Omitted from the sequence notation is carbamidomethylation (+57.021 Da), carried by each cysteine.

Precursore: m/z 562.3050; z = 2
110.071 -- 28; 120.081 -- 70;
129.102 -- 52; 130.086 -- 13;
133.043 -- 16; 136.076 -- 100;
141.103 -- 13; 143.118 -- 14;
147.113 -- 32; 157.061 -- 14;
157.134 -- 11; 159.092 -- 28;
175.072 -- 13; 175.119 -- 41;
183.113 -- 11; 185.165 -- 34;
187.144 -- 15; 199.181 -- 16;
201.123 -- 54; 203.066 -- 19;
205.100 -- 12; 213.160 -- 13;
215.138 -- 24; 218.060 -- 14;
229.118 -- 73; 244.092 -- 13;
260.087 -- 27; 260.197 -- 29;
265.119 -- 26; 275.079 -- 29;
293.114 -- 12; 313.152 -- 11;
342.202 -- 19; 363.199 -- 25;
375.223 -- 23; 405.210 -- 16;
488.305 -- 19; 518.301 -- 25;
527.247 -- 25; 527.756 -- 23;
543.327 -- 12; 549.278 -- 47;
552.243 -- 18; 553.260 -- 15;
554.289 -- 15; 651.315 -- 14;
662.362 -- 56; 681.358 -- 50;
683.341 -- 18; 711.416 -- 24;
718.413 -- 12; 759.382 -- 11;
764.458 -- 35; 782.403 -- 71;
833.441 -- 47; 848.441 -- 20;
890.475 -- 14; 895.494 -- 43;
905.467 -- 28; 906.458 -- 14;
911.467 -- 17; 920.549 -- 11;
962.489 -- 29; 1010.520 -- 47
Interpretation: LDLTYITER (almost certain)
Monoisotopic mass: 1122.5921 Da | Cleavages seen: 7 of 8 | Order not fixed by the main ion series: T7-E8
Assigned peaks: y1 at 175.119 | y3 at 405.210 | y4 at 518.301 | y5 at 681.358 | y6 at 782.403 | y7 at 895.494 | y8 at 1010.520 | b2 at 229.118 | b3 at 342.202 | a2 at 201.123 | Imm-Y at 136.076
Probable co-eluting peptide: YEDMVLDLK (2+), giving y1 at 147.113 | y2 at 260.197 | b2 at 293.114 | y3 at 375.223 | y4 at 488.305 | y6 at 718.413 | y7 at 833.441 | y8 at 962.489

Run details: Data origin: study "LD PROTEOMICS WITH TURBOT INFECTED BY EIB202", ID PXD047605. The sample is from Scophthalmus maximus. Conditions of this sample: material: liver lipid droplets; time: 48 hours post-injection; treatment: PBS injection (control). Protease for the digest: trypsin. Tandem mass spectra were obtained on Q Exactive HF by means of HCD fragmentation.